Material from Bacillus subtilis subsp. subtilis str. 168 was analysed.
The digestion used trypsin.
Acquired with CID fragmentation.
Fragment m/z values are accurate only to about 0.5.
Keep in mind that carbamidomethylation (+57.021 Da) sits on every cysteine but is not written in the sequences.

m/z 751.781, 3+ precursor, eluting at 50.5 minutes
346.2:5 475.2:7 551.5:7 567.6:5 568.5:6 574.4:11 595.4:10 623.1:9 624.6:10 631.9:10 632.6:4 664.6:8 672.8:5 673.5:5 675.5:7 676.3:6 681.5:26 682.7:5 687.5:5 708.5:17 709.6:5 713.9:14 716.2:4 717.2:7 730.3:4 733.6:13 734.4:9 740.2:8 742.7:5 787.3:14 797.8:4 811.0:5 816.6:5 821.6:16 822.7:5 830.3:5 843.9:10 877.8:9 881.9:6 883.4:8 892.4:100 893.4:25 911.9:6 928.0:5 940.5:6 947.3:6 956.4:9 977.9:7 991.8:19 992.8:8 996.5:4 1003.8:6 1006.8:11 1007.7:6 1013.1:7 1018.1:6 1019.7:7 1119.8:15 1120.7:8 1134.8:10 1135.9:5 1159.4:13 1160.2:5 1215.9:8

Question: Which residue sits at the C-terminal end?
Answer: K = lysine.

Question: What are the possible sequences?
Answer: DLNKPLPVEKQVAILYALTK
ID confidence: very high, 99%

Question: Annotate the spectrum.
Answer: 595.4 y5, 708.5 y6, 821.6 y7, 991.8 y9, 1119.8 y10, 624.6 y11²⁺, 787.3 y14²⁺, 843.9 y15²⁺, 892.4 y16²⁺, 956.4 y17²⁺, 1013.1 y18²⁺, 713.9 y19³⁺, 877.8 b8, 1006.8 b9, 1134.8 b10, 717.2 b13²⁺, 830.3 b15²⁺, 911.9 b16²⁺, 1003.8 b18²⁺, 623.1 b11-H2O²⁺, 681.5 b6 or b12²⁺, 709.6 y6 iso1, 822.7 y7 iso1, 992.8 y9 iso1, 1007.7 b9 iso1, 1120.7 y10 iso1, 1135.9 b10 iso1

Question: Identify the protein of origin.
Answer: ATP synthase subunit alpha (atpA, P37808), residues 423 to 442.

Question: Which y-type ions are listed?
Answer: y5, y6, y7, y9, y10, y11, y14, y15, y16, y17, y18 and y19.

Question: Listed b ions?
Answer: b8, b9, b10, b13, b15, b16 and b18.